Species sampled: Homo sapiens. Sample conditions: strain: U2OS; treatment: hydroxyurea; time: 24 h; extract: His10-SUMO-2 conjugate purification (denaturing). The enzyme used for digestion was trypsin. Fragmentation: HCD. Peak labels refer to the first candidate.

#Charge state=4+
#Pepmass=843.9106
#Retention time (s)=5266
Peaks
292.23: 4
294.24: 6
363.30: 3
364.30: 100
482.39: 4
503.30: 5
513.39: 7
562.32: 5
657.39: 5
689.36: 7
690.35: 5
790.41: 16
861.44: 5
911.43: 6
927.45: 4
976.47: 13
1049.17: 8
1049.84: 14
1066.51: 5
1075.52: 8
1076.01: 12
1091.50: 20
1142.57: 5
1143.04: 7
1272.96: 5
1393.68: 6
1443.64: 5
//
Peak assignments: {"y4": 503.30, "y6": 689.36, "y7": 790.41, "y8": 861.44, "y9": 976.47, "y10": 1091.50, "b19-H2O^2": 1075.52, "b19-NH3^2": 1076.01}
Rank 1: NLSQILSDREEIAHNMQSTLDDATDAWGIK at M+1 (60%)
Neutral mass: 3371.613 Da (M+1 peak)